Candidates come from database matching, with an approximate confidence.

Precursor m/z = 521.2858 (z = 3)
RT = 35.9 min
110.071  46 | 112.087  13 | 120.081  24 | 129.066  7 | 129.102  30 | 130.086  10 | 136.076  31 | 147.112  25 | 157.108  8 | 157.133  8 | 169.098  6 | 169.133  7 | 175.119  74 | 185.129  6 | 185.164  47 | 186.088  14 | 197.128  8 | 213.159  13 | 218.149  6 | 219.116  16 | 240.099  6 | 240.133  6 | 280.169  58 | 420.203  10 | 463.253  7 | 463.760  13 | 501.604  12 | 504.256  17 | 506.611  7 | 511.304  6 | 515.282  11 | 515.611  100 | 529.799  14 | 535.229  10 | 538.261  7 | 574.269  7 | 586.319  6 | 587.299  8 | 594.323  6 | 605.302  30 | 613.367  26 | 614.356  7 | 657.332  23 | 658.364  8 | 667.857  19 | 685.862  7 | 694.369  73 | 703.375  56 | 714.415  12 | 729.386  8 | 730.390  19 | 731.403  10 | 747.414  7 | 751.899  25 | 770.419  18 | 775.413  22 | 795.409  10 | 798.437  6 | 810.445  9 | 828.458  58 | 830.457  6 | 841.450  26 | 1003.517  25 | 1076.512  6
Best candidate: RAFETVAIDRLDR, 0.70 / RAFETVALDRLDR, 0.30
The sequence fits with Ile and with Leu.
Precursor neutral mass: 1560.836 Da
Peak annotations (first sequence):
- immonium R-NH3, 112.087
- immonium F, 120.081
- y1-H2O, 157.108
- int AI-CO, 157.133
- y1, 175.119
- int AI, 185.129
- y4(2+), 280.169
- b4, 504.256
- precursor-H2O(3+), 515.282
- precursor-NH3(3+), 515.611
- y9(2+), 529.799
- b5-H2O, 587.299
- y10(2+), 594.323
- b5, 605.302
- y5-NH3, 657.332
- y11(2+), 667.857
- b12-NH3(2+), 685.862
- b12(2+), 694.369
- y12(2+), 703.375
- a7, 747.414
- y6-NH3, 770.419
- b7, 775.413
- y7-NH3, 841.450
- b9, 1003.517

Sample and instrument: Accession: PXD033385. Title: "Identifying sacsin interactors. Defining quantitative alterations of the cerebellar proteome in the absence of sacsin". Species listed for the study: Homo sapiens and Mus musculus. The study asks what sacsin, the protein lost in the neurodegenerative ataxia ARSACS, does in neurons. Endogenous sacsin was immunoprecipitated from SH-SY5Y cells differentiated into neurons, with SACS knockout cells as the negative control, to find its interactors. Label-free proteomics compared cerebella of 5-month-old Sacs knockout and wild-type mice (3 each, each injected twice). Sample details: strain: C57BL/6; material: cerebellum; genotype: wild type; extract: whole tissue lysate (8 M urea); method: Orbitrap Exploris 480. The peptides come from proteins digested with trypsin. Frag. method: HCD.